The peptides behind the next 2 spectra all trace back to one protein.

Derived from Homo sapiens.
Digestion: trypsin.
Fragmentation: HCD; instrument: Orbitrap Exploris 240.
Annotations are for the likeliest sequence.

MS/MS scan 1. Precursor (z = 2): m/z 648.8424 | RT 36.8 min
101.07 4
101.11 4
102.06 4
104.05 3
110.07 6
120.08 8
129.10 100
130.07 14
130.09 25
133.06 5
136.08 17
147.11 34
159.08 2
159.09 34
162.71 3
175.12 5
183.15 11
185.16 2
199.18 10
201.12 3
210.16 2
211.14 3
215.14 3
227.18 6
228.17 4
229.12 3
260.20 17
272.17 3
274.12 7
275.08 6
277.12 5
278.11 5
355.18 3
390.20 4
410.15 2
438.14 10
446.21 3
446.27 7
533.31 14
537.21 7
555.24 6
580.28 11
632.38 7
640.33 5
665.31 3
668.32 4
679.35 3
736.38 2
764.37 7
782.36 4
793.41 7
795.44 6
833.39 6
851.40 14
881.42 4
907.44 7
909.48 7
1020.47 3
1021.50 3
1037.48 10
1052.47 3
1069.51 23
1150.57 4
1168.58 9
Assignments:
147.11: y1
260.20: y2
446.27: y3
533.31: y4
632.38: y5
795.44: y6
909.48: y7
1069.51: y8
1168.58: y9
228.17: b2
665.31: b5
764.37: b6
851.40: b7
1037.48: b8
1150.57: b9
129.10: y1-H2O
130.09: y1-NH3
1052.47: y8-NH3
210.16: b2-H2O
211.14: b2-NH3
833.39: b7-H2O
101.11: a1
736.38: a6
640.33: p-NH3^2
274.12: int. SW
275.08: int. C[+57.0215]N
278.11: int. NY
438.14: int. C[+57.0215]NY
537.21: int. VC[+57.0215]NY
136.08: Imm-Y
159.09: Imm-W
Ranked matches:
1. KVC[+57.0215]NYVSWIK [99%]

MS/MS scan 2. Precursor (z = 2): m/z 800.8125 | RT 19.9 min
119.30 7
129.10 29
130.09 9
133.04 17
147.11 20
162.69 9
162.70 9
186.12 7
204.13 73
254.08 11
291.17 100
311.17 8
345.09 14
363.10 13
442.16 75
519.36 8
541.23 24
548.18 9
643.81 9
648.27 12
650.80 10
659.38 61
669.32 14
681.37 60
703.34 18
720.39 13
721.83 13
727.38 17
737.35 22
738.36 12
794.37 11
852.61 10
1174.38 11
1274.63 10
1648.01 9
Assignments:
147.11: y1
204.13: y2
291.17: y3
442.16: y4
541.23: y5
737.35: y7
794.37: y8
363.10: b3
548.18: b5
129.10: y1-H2O
130.09: y1-NH3
186.12: y2-H2O
345.09: b3-H2O
311.17: int. GGPV
133.04: Imm-C(cam)
Ranked matches:
1. DSC[+57.0215]QGDSGGPVVC[+47.9847]SGK [90%]

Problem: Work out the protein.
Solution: Serine protease 1 (PRSS1, P00760, Bos taurus).

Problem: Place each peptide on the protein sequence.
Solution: DSCQGDSGGPVVCSGK (194-209), KVCNYVSWIK (231-240).

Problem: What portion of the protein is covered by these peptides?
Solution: 26 of 246 amino acid residues (11%).